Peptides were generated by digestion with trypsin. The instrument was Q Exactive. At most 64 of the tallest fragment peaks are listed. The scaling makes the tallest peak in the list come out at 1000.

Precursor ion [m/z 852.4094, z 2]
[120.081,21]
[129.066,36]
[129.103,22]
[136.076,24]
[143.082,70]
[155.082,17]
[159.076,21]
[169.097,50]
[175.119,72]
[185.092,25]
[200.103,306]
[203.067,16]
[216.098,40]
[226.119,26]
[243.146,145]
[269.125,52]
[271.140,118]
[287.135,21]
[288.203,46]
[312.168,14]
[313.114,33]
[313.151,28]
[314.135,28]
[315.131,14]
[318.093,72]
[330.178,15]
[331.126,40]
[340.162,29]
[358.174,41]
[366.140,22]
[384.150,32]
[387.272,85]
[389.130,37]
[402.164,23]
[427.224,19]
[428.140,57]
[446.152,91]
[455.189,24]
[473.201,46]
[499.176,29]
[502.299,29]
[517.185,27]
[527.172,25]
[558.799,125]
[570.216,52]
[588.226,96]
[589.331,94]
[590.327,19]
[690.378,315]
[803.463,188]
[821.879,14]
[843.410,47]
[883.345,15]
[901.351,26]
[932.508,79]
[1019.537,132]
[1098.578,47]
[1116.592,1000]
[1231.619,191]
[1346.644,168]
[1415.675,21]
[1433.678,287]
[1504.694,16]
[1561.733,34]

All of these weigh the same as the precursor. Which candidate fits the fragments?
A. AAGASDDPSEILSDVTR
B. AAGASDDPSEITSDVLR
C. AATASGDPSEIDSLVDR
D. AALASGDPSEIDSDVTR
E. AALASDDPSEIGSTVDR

B
How many b and y ions does each candidate match? 19 for A, 22 for B, 5 for C, 3 for D and 3 for E.

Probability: 0.99
Assigned peaks: internal AG = 129.066, b2 = 143.082, internal AS = 159.076, y1 = 175.119, internal PS = 185.092, b3 = 200.103, internal SD = 203.067, internal GAS = 216.098, a4 = 243.146, b4 = 271.140, internal AGAS = 287.135, y2 = 288.203, internal PSE = 314.135, internal SDD = 318.093, a5 = 330.178, internal GASD = 331.126, b5-H2O = 340.162, b5 = 358.174, y3 = 387.272, internal ASDD = 389.130, b6-H2O = 455.189, b6 = 473.201, y4 = 502.299, y10^2 = 558.799, b7-H2O = 570.216, b7 = 588.226, y5 = 589.331, y6 = 690.378, y7 = 803.463, prec-H2O^2 = 843.410, b10-H2O = 883.345, b10 = 901.351, y8 = 932.508, y9 = 1019.537, y10-H2O = 1098.578, y10 = 1116.592, y11 = 1231.619, y12 = 1346.644, y13-H2O = 1415.675, y13 = 1433.678, y15 = 1561.733